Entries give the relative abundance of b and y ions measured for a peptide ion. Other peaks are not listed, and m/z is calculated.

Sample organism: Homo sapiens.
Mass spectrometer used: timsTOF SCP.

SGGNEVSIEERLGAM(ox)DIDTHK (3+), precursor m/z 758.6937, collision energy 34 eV
316.125 72 b4
445.168 73 b5
500.246 65 y4
502.229 38 y9++
544.236 25 b6
613.330 73 y5
631.268 80 b7
636.315 100 b12++
701.343 75 y12++
728.357 25 y6
744.352 15 b8
765.865 44 y13++
865.923 71 y15++
873.395 48 b9
875.393 56 y7
915.457 86 y16++
979.978 60 y17++
1003.451 31 y9
1064.484 77 b20++
1065.510 100 y19++

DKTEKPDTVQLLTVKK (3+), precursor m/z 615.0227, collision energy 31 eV
244.129 67 b2
275.208 61 y2
474.219 76 b4
475.324 54 y4
507.759 71 b9++
571.788 100 b10++
588.408 82 y5
602.314 55 b5
621.377 79 y11++
628.330 69 b11++
685.424 65 y12++
701.492 74 y6
800.469 57 y14++
814.394 44 b7
829.551 73 y7
915.442 48 b8
1014.510 54 b9

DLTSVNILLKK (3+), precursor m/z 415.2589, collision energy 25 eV
388.292 87 y3
414.289 100 y7++
501.376 74 y4
614.460 42 y5
728.503 33 y6
827.571 63 y7
914.603 19 y8

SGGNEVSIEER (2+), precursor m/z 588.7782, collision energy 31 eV
304.162 28 y2
316.125 17 b4
433.204 22 y3
445.168 47 b5
544.236 12 b6
546.288 19 y4
631.268 11 b7
633.320 100 y5
732.389 46 y6
744.352 8 b8
861.431 17 y7
975.474 10 y8
1032.496 8 y9
1089.517 3 y10

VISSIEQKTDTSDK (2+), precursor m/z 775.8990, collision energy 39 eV
300.192 96 b3
349.172 65 y3
387.224 48 b4
450.219 53 y4
500.308 67 b5
565.246 41 y5
629.350 100 b6
666.294 32 y6
794.389 67 y7
922.448 35 y8
1051.490 32 y9
1101.579 80 b10
1164.574 35 y10
1251.606 48 y11
1338.638 65 y12

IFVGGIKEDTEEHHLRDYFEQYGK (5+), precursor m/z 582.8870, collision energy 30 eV
204.134 42 y2
261.160 45 b2
367.198 60 y3
474.271 19 b5
495.256 21 y4
603.283 37 y9++
624.299 37 y5
659.825 56 y10++
659.830 40 b12++
728.354 100 y11++
728.359 32 b13++
771.367 31 y6
796.884 33 y12++
796.889 31 b14++
844.493 23 b8
853.431 17 b15++
861.405 29 y13++
925.926 39 y14++
934.430 25 y7
976.450 43 y15++
1033.964 31 y16++
1049.457 3 y8
1098.485 35 y17++
1162.533 33 y18++

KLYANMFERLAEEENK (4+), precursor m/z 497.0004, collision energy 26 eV
261.156 46 y2
361.189 25 b6++
390.198 78 y3
405.250 63 b3
476.287 57 b4
494.757 71 y8++
519.241 59 y4
559.278 100 y9++
590.330 26 b5
632.812 60 y10++
633.837 46 b10++
648.284 53 y5
698.332 83 y11++
719.321 41 y6
721.370 39 b6
755.354 59 y12++
832.405 61 y7

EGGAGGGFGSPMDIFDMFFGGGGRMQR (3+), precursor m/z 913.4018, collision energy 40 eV
244.093 51 b3
315.130 75 b4
372.151 63 b5
429.173 62 b6
486.194 98 b7
622.295 79 y11++
633.263 45 b8
679.808 71 y12++
690.284 27 b9
753.342 13 y13++
777.316 47 b10
809.885 45 y14++
867.398 33 y15++
932.918 66 y16++
981.445 99 y17++
1024.961 88 y18++
1053.471 100 y19++
1127.005 62 y20++
1155.516 61 y21++
1184.027 76 y22++
1212.538 56 y23++
1248.056 62 y24++

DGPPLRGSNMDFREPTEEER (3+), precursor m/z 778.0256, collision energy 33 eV
304.162 70 y2
562.247 36 y4
596.783 100 y9++
636.346 42 b6
719.817 68 y11++
780.400 27 b8
835.391 75 b15++
1014.958 52 b18++
1025.483 6 b10
1140.510 23 b11

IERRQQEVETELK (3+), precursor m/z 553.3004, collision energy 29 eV
260.197 36 y2
389.239 31 y3
406.230 27 b6++
470.752 36 b7++
490.287 18 y4
520.286 43 b8++
555.336 23 b4
584.807 37 b9++
619.330 37 y5
635.331 21 b10++
683.395 19 b5
699.852 100 b11++
718.398 38 y6
756.394 39 b12++

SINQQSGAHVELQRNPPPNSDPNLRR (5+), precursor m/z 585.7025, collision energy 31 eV
328.204 100 y5++
583.307 26 y10++
631.834 30 y11++
655.400 15 y5
971.502 14 y8
1068.554 11 y9
1165.607 2 y10

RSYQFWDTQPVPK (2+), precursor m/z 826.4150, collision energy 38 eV
244.166 62 y2
440.287 100 y4
535.262 48 b4
669.393 45 y6
682.331 61 b5
784.420 56 y7
868.410 16 b6
983.437 23 b7
1084.485 24 b8
1212.543 31 b9
1309.596 31 b10
1408.664 41 b11
1408.690 63 y11

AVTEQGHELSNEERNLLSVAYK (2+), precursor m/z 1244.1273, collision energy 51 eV
381.213 92 y3
567.314 100 y5
680.398 19 y6
723.342 67 b7
852.385 96 b8

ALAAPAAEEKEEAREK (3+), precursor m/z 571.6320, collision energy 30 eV
256.166 28 b3
276.155 15 y2
327.203 40 b4
424.255 27 b5
432.257 17 y3
503.294 29 y4
509.762 21 y8++
574.283 25 y9++
609.802 2 y10++
632.336 27 y5
645.320 24 y11++
693.847 100 y12++
695.372 8 b8
729.365 62 y13++
761.379 19 y6
764.884 79 y14++
821.426 24 y15++
889.474 30 y7
1018.516 13 y8
1147.559 13 y9
1218.596 12 y10
1289.633 10 y11
1386.686 7 y12